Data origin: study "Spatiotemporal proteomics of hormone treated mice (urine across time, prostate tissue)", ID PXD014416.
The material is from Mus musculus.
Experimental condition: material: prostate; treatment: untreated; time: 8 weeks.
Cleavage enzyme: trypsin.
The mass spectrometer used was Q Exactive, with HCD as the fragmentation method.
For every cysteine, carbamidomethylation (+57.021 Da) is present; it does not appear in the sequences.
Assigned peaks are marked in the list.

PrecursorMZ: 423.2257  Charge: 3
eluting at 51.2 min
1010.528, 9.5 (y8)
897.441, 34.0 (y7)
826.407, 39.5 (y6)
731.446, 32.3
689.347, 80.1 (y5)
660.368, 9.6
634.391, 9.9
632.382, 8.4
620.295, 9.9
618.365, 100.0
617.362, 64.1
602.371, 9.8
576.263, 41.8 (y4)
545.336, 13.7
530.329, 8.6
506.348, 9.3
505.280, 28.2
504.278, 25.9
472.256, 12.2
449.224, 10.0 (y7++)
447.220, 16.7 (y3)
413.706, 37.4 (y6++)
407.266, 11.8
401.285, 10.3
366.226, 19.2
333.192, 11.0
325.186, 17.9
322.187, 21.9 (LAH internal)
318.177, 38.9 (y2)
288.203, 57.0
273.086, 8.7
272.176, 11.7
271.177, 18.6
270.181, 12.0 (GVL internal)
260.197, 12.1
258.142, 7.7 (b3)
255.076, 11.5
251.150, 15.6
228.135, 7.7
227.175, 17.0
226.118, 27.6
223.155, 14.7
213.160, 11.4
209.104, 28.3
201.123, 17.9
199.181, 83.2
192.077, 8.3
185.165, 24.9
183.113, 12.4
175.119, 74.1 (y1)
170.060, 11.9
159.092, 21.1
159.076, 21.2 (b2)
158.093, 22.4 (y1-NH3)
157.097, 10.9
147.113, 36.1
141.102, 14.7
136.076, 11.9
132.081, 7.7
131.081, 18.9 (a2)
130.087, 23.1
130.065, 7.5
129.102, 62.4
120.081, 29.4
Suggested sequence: TGVLAHLEEE[Methyl]R (strong, 85%)
Elemental formula: C54H90N16O19; Intensity explained: 32%; From protein: Myosin-11 (Myh11, O08638); Protein positions: 772-782; Measured neutral mass: 1266.655 Da